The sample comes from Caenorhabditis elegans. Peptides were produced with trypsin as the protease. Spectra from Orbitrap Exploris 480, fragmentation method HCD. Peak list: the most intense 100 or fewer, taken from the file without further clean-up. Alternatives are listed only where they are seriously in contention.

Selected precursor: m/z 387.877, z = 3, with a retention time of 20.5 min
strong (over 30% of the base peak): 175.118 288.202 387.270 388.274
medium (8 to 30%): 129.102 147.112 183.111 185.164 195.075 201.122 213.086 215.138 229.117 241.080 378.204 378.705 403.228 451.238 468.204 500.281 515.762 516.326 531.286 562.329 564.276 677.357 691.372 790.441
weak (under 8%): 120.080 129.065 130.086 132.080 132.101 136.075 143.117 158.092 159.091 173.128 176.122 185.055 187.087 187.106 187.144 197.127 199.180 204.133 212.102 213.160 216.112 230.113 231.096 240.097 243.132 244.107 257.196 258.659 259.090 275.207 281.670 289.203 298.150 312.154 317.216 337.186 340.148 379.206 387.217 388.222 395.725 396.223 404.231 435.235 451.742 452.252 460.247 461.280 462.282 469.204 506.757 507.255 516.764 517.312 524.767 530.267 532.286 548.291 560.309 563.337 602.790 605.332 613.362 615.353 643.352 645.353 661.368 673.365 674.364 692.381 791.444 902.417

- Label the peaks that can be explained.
  147.112: y1 +K
275.207: y2 +K
461.280: y3 +W
562.329: y4 +T
281.670: y4 2+
691.372: y5 +E
790.441: y6 +V
395.725: y6 2+
460.247: y7 2+ +E
524.767: y8 2+ +E
243.132: b2 +LE
129.102: y1-H2O
130.086: y1-NH3
257.196: y2-H2O
673.365: y5-H2O
337.186: y5-H2O 2+
451.238: y7-H2O 2+
515.762: y8-H2O 2+
215.138: a2
159.091: imm(W)
396.223: y6 2+ isotope
451.742: y7-H2O 2+ isotope
563.337: y4 isotope
674.364: y5-H2O isotope
692.381: y5 isotope
791.444: y6 isotope

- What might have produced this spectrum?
  LEEVETWKK
Confidence: very strong, 99%

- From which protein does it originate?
  RING-type domain-containing protein (C09E7.7, Q9N5Y7), residues 691 to 699.

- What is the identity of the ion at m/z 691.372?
  Peak m/z 691.372 -> y5: the last 5 residues (ETWKK), charge 1+.

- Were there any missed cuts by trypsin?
  The chain stayed uncut after K8, which makes 1.

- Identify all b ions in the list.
  b2.